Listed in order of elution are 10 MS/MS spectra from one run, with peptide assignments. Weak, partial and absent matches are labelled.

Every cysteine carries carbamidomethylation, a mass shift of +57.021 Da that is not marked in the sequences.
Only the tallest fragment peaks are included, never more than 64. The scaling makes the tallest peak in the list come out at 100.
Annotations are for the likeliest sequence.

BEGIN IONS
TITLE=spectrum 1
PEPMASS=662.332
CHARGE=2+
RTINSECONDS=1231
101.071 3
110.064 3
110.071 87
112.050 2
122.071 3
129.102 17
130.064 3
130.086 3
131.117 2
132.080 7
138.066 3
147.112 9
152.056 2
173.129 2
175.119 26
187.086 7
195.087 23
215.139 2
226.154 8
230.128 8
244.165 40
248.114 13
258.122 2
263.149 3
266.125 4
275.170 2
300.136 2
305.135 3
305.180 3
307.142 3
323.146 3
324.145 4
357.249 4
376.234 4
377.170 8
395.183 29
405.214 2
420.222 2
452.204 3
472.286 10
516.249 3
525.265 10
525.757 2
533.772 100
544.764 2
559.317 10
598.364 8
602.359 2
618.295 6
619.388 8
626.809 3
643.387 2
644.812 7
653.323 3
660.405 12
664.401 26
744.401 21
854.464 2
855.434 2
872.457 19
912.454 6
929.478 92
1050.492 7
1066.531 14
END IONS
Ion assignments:
| m/z | ion |
|---|---|
| 533.772 | y10^2 |
| 929.478 | y9 |
| 110.071 | Imm-H |
| 395.183 | b3 |
| 175.119 | y1 |
| 195.087 | HG internal |
| 744.401 | y7 |
| 872.457 | y8 |
| 1066.531 | y10 |
| 559.317 | y5 |
| 525.265 | y10-NH3^2 |
| 472.286 | y4 |
| 377.170 | b3-H2O |
| 230.128 | a2 |
| 912.454 | y9-NH3 |
| 618.295 | y11-NH3^2 |
| 324.145 | WH internal |
| 452.204 | b4 |
| 626.809 | y11^2 |
| 101.071 | Imm-Q |
| 653.323 | precursor-H2O^2 |
| 323.146 | HGQ internal |
| 855.434 | y8-NH3 |
| 258.122 | b2 |
Match: AWHGQGQSPSIR (99%)
Bonds covered: 8 of 11
Species: Homo sapiens
Neutral mass: 1322.649 Da

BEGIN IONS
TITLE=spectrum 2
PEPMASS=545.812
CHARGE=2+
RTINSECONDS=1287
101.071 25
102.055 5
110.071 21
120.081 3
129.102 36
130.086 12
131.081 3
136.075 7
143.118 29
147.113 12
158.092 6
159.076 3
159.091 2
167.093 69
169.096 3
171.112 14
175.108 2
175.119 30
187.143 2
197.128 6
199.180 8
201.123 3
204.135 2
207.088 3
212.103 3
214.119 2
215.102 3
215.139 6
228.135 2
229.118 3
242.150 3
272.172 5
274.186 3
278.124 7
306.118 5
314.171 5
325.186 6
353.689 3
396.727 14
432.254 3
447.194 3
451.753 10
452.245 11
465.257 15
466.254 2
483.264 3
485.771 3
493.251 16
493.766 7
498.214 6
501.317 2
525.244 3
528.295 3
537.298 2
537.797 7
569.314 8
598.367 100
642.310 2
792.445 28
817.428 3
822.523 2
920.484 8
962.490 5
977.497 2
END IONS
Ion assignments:
| m/z | ion |
|---|---|
| 129.102 | y1-H2O |
| 143.118 | a1 |
| 171.112 | b1 |
| 147.113 | y1 |
| 130.086 | y1-NH3 |
| 452.245 | y9-NH3^2 |
| 451.753 | y9-H2O^2 |
| 102.055 | Imm-E |
| 483.264 | y5-H2O |
| 204.135 | y2 |
| 537.298 | precursor-NH3^2 |
Match: (+42.01)-KKPPPAPEGK (35%)
Neutral mass: 1089.609 Da

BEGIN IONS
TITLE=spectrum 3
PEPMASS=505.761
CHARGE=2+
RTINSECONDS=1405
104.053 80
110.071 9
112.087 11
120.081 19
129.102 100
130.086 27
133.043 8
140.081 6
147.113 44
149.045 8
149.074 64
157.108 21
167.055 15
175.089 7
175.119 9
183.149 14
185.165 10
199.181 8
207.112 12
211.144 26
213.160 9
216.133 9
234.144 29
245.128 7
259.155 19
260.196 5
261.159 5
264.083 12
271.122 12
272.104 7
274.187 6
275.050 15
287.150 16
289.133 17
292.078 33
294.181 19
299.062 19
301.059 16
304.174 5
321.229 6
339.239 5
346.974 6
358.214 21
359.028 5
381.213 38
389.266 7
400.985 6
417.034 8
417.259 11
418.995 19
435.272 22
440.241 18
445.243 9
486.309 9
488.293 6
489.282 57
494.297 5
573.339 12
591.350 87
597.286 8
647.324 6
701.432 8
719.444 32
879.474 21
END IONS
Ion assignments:
| m/z | ion |
|---|---|
| 129.102 | y1-H2O |
| 591.350 | y5 |
| 104.053 | Imm-M |
| 147.113 | y1 |
| 381.213 | y3 |
| 292.078 | b2 |
| 719.444 | y6 |
| 234.144 | y2 |
| 130.086 | y1-NH3 |
| 358.214 | PIF internal |
| 879.474 | y7 |
| 120.081 | Imm-F |
| 440.241 | y7^2 |
| 264.083 | a2 |
| 573.339 | y5-H2O |
| 216.133 | y2-H2O |
| 445.243 | PIFS internal |
| 486.309 | KPIF internal |
| 133.043 | Imm-C(cam) |
| 701.432 | y6-H2O |
| 494.297 | y4 |
| 339.239 | KPI internal |
Match: MCKPIFSK (99%)
Bonds covered: 7 of 7
Species: Homo sapiens
Neutral mass: 1009.507 Da

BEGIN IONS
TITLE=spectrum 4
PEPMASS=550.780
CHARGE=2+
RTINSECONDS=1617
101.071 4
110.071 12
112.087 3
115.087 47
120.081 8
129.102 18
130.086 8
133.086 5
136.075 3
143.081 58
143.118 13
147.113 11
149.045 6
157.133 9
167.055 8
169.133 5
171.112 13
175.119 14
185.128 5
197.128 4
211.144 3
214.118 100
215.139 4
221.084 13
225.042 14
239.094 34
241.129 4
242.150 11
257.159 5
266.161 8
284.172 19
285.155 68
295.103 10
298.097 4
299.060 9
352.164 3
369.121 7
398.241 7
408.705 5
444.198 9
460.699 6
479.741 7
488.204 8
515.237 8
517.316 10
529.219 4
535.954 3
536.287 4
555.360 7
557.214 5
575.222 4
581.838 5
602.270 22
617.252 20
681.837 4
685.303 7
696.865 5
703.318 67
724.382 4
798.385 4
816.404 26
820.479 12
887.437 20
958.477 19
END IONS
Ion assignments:
| m/z | ion |
|---|---|
| 214.118 | b2 |
| 285.155 | b3 |
| 703.318 | y6 |
| 143.081 | b1 |
| 115.087 | a1 |
| 816.404 | y7 |
| 602.270 | y5 |
| 887.437 | y8 |
| 284.172 | y2 |
| 958.477 | y9 |
| 129.102 | y1-H2O |
| 110.071 | Imm-H |
| 147.113 | y1 |
| 444.198 | y3 |
| 157.133 | AI-CO internal |
| 515.237 | y4 |
| 266.161 | y2-H2O |
| 130.086 | y1-NH3 |
| 479.741 | y9^2 |
| 398.241 | b4 |
| 685.303 | y6-H2O |
| 257.159 | a3 |
| 185.128 | AI internal |
| 408.705 | y7^2 |
| 197.128 | IT-H2O internal |
| 298.097 | CH internal |
| 215.139 | IT internal |
| 798.385 | y7-H2O |
| 352.164 | y6^2 |
Match: (+43.01)-VAAITSACHK (99%)
Bonds covered: 9 of 9
Species: Homo sapiens
Neutral mass: 1099.545 Da

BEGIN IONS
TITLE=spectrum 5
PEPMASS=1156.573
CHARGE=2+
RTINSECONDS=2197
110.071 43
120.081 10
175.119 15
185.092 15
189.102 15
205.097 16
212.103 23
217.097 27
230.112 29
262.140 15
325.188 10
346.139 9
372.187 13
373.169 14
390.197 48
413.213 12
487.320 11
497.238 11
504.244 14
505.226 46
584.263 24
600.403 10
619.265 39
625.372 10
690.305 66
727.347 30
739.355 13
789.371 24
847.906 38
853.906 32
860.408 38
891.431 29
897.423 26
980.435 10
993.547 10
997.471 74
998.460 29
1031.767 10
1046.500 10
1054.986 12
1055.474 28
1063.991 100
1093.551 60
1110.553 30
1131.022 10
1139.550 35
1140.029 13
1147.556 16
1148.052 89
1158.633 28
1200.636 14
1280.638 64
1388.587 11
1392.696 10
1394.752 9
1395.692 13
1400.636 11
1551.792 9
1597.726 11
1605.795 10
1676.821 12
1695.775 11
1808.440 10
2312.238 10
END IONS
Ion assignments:
| m/z | ion |
|---|---|
| 1148.052 | precursor-NH3^2 |
| 997.471 | y9 |
| 690.305 | y6 |
| 1280.638 | y12 |
| 390.197 | y3 |
| 505.226 | y4 |
| 110.071 | Imm-H |
| 619.265 | y5 |
| 847.906 | y16-NH3^2 |
| 860.408 | y8 |
| 1110.553 | y10 |
| 230.112 | b2 |
| 891.431 | y17-NH3^2 |
| 584.263 | b6-NH3 |
| 789.371 | y7 |
| 212.103 | b2-H2O |
| 1147.556 | precursor-H2O^2 |
| 262.140 | y2 |
| 373.169 | y3-NH3 |
| 372.187 | y3-H2O |
| 1676.821 | b17-NH3 |
| 497.238 | b5-NH3 |
| 1605.795 | b16-NH3 |
| 325.188 | b3-H2O |
| 980.435 | y9-NH3 |
| 1551.792 | y15 |
Match: QTIGNSCGTIGLIHAVANN(+0.98)QDK (95%)
Bonds covered: 12 of 21
Species: Homo sapiens
Neutral mass: 2311.131 Da

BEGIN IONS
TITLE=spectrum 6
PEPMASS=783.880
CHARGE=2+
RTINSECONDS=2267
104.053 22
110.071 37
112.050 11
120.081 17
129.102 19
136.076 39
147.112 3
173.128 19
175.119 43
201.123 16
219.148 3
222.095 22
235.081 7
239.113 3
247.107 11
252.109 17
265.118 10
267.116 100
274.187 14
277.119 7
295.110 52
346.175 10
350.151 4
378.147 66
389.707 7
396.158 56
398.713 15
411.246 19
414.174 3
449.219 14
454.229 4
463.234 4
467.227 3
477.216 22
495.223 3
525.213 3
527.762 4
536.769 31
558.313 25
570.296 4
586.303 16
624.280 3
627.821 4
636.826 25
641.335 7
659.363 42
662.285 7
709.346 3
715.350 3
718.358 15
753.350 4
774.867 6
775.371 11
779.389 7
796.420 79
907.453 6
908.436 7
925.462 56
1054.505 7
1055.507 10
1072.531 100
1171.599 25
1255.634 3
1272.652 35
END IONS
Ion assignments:
| m/z | ion |
|---|---|
| 1072.531 | y8 |
| 267.116 | a2 |
| 796.420 | y6 |
| 378.147 | b3-H2O |
| 925.462 | y7 |
| 396.158 | b3 |
| 295.110 | b2 |
| 175.119 | y1 |
| 659.363 | y5 |
| 136.076 | Imm-Y |
| 110.071 | Imm-H |
| 1272.652 | y10 |
| 536.769 | y8^2 |
| 558.313 | y4 |
| 1171.599 | y9 |
| 636.826 | y10^2 |
| 104.053 | Imm-M |
| 477.216 | b4-H2O |
| 173.128 | TV-CO internal |
| 411.246 | y3 |
| 120.081 | Imm-F |
| 201.123 | TV internal |
| 586.303 | y9^2 |
| 718.358 | y11^2 |
| 398.713 | y6^2 |
| 274.187 | y2 |
| 775.371 | precursor-NH3^2 |
| 247.107 | YT-H2O internal |
| 265.118 | YT internal |
| 1055.507 | y8-NH3 |
| 779.389 | y6-NH3 |
| 908.436 | y7-NH3 |
| 277.119 | FE internal |
| 389.707 | y6-H2O^2 |
| 774.867 | precursor-H2O^2 |
| 907.453 | y7-H2O |
| 527.762 | y8-H2O^2 |
| 627.821 | y10-H2O^2 |
| 454.229 | y7-H2O^2 |
| 463.234 | y7^2 |
| 414.174 | FEH internal |
| 709.346 | y11-H2O^2 |
| 239.113 | HT internal |
| 495.223 | b4 |
| 624.280 | b5-H2O |
Match: MYTVFEHTFHVR (99%)
Bonds covered: 11 of 11
Species: Homo sapiens
Neutral mass: 1565.745 Da

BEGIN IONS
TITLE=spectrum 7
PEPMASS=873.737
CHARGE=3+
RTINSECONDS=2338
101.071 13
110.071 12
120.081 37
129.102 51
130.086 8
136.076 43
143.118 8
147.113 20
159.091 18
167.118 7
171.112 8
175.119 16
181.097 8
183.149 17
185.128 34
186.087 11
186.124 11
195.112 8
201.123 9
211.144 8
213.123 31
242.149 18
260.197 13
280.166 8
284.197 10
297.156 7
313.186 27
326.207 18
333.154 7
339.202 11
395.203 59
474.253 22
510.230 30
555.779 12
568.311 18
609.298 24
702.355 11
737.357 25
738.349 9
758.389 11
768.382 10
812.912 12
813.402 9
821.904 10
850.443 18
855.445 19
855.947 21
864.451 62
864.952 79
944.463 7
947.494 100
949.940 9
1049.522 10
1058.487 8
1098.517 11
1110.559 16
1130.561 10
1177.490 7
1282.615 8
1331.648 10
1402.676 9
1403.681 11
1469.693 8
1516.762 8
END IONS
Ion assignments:
| m/z | ion |
|---|---|
| 947.494 | y8 |
| 395.203 | y3 |
| 136.076 | Imm-Y |
| 120.081 | Imm-F |
| 510.230 | y4 |
| 737.357 | y6 |
| 609.298 | y5 |
| 474.253 | y8^2 |
| 850.443 | y7 |
| 175.119 | y1 |
| 1110.559 | y9 |
| 101.071 | Imm-Q |
| 555.779 | y9^2 |
| 339.202 | PLQ internal |
| 333.154 | FGQ internal |
| 1177.490 | b10 |
| 297.156 | b3-H2O |
Match: EGKPFCNNETFGQYPLQVN(+0.98)GYR (90%)
Bonds covered: 9 of 21
Species: Homo sapiens
Neutral mass: 2618.189 Da

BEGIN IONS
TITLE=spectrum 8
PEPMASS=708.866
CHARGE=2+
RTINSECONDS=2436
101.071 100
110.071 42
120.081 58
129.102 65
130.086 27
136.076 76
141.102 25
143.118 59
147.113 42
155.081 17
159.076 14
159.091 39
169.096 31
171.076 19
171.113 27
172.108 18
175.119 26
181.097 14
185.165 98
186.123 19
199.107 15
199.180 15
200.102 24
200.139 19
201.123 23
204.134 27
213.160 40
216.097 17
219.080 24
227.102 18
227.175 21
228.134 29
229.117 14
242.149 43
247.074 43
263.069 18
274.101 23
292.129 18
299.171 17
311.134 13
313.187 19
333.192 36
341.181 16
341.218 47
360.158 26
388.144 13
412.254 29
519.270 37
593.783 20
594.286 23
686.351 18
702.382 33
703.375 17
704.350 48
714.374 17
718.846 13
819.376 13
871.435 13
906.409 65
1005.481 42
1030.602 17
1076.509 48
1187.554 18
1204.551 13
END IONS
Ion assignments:
| m/z | ion |
|---|---|
| 101.071 | Imm-Q |
| 185.165 | a2 |
| 129.102 | y1-H2O |
| 906.409 | y7 |
| 704.350 | y5 |
| 1076.509 | y9 |
| 341.218 | b3 |
| 1005.481 | y8 |
| 147.113 | y1 |
| 213.160 | b2 |
| 159.091 | Imm-W |
| 519.270 | y3 |
| 333.192 | y2 |
| 412.254 | b4 |
| 130.086 | y1-NH3 |
| 594.286 | y10-H2O^2 iso1 |
| 593.783 | y10-H2O^2 |
| 313.187 | LQA internal |
| 1187.554 | y10-NH3 |
| 299.171 | QAV internal |
| 819.376 | y6 |
| 388.144 | SDGQ internal |
Match: VLQAVSDGQWWK (99%)
Bonds covered: 9 of 11
Species: Homo sapiens
Neutral mass: 1415.717 Da

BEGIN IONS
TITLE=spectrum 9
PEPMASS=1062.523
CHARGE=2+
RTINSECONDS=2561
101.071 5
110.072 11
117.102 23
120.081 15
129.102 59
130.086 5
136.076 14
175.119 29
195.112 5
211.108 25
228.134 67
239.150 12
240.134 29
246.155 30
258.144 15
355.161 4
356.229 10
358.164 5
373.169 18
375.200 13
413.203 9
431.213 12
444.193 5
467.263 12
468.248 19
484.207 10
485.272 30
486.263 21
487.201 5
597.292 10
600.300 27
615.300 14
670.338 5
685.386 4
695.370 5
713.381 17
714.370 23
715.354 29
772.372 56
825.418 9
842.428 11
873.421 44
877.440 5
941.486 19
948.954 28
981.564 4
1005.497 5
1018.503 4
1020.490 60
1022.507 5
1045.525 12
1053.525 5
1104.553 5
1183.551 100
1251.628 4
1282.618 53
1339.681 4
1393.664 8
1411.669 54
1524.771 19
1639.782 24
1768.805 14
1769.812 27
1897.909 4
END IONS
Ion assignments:
| m/z | ion |
|---|---|
| 1183.551 | y10 |
| 228.134 | b2 |
| 1020.490 | y9 |
| 772.372 | y7 |
| 1411.669 | y12 |
| 1282.618 | y11 |
| 873.421 | y8 |
| 485.272 | b4 |
| 246.155 | y2 |
| 175.119 | y1 |
| 715.354 | y6 |
| 240.134 | KE-H2O internal |
| 948.954 | y16^2 |
| 600.300 | b5 |
| 1769.812 | y15 iso1 |
| 211.108 | b2-NH3 |
| 1639.782 | y14 |
| 941.486 | b8 |
| 468.248 | b4-NH3 |
| 373.169 | KED internal |
| 713.381 | b6 |
| 258.144 | KE internal |
| 120.081 | Imm-F |
| 1768.805 | y15 |
| 136.076 | Imm-Y |
| 375.200 | y3 |
| 467.263 | b4-H2O |
| 842.428 | b7 |
| 356.229 | b3 |
| 1393.664 | y12-H2O |
| 101.071 | Imm-Q |
| 695.370 | b6-H2O |
| 1104.553 | b9 |
| 487.201 | EDIE internal |
| 1053.525 | precursor-H2O^2 |
| 355.161 | KED-H2O internal |
| 1251.628 | b10 |
| 685.386 | a6 |
Match: VQKEDIEVYFTGPGWEAR (99%)
Bonds covered: 14 of 17
Species: Homo sapiens
Neutral mass: 2123.031 Da

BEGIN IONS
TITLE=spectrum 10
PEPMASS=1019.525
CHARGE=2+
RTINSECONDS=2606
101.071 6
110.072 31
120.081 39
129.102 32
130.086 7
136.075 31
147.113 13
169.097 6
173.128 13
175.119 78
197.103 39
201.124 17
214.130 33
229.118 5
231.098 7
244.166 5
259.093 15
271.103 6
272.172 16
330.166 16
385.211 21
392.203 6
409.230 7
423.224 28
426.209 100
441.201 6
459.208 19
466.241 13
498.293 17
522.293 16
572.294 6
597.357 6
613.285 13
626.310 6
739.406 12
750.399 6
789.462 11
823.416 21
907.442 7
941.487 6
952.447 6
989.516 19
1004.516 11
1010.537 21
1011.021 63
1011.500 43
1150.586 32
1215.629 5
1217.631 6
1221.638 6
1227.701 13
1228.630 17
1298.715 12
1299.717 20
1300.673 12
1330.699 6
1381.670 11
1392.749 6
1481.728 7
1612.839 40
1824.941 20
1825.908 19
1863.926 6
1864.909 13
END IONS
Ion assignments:
| m/z | ion |
|---|---|
| 426.209 | b4 |
| 175.119 | y1 |
| 1011.021 | precursor-NH3^2 |
| 1612.839 | y15 |
| 197.103 | b2-NH3 |
| 214.130 | b2 |
| 136.075 | Imm-Y |
| 110.072 | Imm-H |
| 1010.537 | precursor-H2O^2 |
| 823.416 | y8 |
| 1824.941 | y17 |
| 201.124 | SL internal |
| 173.128 | SL-CO internal |
| 739.406 | b7 |
| 409.230 | y3 |
| 1863.926 | b18 |
| 101.071 | Imm-Q |
| 392.203 | y3-NH3 |
| 952.447 | y9 |
| 1215.629 | b11 |
Match: GRPDSLLAYLEQAGASPHR (90%)
Bonds covered: 7 of 18
Species: Homo sapiens
Neutral mass: 2037.035 Da

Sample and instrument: Sample origin: Homo sapiens. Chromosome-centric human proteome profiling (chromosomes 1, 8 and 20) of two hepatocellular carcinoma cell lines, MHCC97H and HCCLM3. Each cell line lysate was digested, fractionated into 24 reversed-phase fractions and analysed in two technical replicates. Sample conditions: run type: fraction series; strain: MHCC97H; material: cells; health: hepatocellular carcinoma; method: Q Exactive, data-dependent LC-MS/MS. For these spectra the fragmentation method was HCD.